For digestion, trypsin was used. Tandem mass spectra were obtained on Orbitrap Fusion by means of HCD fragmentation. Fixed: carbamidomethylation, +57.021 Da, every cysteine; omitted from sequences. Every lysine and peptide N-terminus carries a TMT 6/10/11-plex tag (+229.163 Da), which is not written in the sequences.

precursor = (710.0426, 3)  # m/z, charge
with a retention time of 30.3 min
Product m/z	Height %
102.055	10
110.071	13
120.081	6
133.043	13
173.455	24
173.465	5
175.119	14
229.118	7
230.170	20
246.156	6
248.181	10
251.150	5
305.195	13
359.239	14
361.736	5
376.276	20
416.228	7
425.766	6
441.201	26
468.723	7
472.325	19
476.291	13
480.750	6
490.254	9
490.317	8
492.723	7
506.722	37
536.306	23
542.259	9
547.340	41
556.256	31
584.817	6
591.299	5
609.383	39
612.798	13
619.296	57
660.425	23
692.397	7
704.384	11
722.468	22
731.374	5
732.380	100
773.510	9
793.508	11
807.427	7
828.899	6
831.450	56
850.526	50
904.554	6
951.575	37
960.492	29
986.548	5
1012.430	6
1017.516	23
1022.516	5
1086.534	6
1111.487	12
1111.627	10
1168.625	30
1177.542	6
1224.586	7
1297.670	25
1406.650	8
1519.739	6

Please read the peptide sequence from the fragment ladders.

The precursor's neutral mass is 2127.106 Da, given m/z 710.0426 and charge 3+.

y series, reading in from the C-terminus, initial value water plus a proton (19.018):
y1 175.119: +156.101 = R
y2 246.156: +71.037 = A
y3 359.239: +113.083 = L/I
y4 472.325: +113.086 = L/I
y5 609.383: +137.058 = H
y6 722.468: +113.085 = L/I
y7 793.508: +71.040 = A
y8 850.526: +57.018 = G
y9 951.575: +101.049 = T
y11 1168.625: +217.050 = a gap consistent with C(+57.02) + G
y12 1297.670: +129.045 = E
Interval from the last y ion to the full peptide (MH+): 830.44 = a stretch of undetermined residues

b series read N-terminus first; origin at a proton (1.007):
b2 490.254: +489.247 = a gap consistent with E + M, after taking off the terminal +229.16
b3 619.296: +129.042 = E
b4 732.380: +113.084 = L/I
b5 831.450: +99.070 = V
b6 960.492: +129.042 = E
b7 1017.516: +57.024 = G
b8 1177.542: +160.026 = C(+57.02)
b? 1406.650: +229.108 = a gap consistent with Q + T
b? 1519.739: +113.089 = L/I

That gives [489.247]ELVEGCTGALHLLAR; these steps do not settle the rest. L is written for L/I.

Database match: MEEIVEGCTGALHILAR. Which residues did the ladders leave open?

The gap of 489.247 is [TMT6plex]-ME, calculated 489.246.
Calculated mass 2127.102 Da; observed 2127.106 Da.

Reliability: 99%
Annotation:
ion	m/z
imm. E	102.055
imm. H	110.071
imm. C(cam)	133.043
y_1	175.119
internal-VE	229.118
whole tag	230.170
y_2	246.156
internal-LH	251.150
y_5 2+	305.195
y_3	359.239
y_6 2+	361.736
y_8 2+	425.766
y_4	472.325
y_9 2+	476.291
b_2	490.254
y_11 2+	584.817
a_3	591.299
y_5	609.383
b_3	619.296
a_4	704.384
y_6	722.468
b_4	732.380
y_7	793.508
b_13 2+	828.899
b_5	831.450
y_8	850.526
y_9	951.575
b_6	960.492
b_7	1017.516
y_11	1168.625
b_8	1177.542
y_12	1297.670
b_11	1406.650
b_12	1519.739